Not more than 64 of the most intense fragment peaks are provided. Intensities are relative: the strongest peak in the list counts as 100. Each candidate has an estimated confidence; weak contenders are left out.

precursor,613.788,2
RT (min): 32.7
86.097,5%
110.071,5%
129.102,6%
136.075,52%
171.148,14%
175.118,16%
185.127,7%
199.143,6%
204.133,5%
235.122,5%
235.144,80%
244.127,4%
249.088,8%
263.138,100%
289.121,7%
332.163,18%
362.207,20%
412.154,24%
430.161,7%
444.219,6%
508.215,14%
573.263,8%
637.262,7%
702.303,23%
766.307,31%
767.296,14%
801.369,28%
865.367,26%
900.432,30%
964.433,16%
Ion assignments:
| m/z | ion |
|---|---|
| 175.118 | y1 +R |
| 508.215 | y4 +GM(ox)E |
| 637.262 | y5 +E |
| 766.307 | y6 +E |
| 865.367 | y7 +V |
| 964.433 | y8 +V |
| 263.138 | b2 +VY |
| 362.207 | b3 +V |
| 444.219 | y4-CH4SO |
| 573.263 | y5-CH4SO |
| 702.303 | y6-CH4SO |
| 801.369 | y7-CH4SO |
| 235.144 | a2 |
| 171.148 | VV-CO internal |
| 199.143 | VV internal |
| 136.075 | Imm-Y |
Peptide call: VYVVEEGM(ox)ER - 99%
Formula: C52H83N13O19S
Measured neutral mass: 1225.561 Da
Order not shown by the fragments: V1-Y2, G7-E9

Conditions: Source organism: Xenopus laevis. The protease used was trypsin. Tandem mass spectra were obtained on Q Exactive Plus.